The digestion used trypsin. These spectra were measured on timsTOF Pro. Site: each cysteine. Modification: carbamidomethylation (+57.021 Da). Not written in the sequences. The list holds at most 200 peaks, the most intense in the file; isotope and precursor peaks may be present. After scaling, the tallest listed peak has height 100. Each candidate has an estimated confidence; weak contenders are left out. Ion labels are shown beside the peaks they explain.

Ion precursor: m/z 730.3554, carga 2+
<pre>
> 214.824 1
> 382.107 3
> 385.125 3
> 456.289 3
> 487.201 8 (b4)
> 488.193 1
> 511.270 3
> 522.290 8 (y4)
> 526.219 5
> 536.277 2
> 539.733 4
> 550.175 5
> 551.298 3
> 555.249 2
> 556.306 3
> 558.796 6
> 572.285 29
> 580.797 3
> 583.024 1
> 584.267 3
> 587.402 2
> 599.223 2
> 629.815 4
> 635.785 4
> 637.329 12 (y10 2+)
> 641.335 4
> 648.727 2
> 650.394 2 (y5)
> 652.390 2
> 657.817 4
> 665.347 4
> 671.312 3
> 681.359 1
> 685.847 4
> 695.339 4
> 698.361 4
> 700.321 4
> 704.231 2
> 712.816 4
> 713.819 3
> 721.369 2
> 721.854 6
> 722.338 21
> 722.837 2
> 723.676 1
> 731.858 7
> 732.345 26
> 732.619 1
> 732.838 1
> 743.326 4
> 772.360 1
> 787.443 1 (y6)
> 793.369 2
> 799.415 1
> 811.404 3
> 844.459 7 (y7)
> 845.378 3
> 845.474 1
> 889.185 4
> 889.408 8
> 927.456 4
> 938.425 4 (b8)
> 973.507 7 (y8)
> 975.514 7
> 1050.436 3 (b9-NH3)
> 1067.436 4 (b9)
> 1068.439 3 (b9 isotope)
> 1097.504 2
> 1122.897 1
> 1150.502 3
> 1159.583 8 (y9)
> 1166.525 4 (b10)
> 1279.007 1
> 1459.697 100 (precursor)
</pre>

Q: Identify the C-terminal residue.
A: Lysine, K.

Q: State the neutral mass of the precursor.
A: 1458.696 Da; that is (m/z − 1.00728) times 2.

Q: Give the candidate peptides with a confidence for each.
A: ADNWEGHKEVFK [confident]

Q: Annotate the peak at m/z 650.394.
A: The ion y5 accounts for m/z 650.394: the last 5 residues (KEVFK), charge 1+.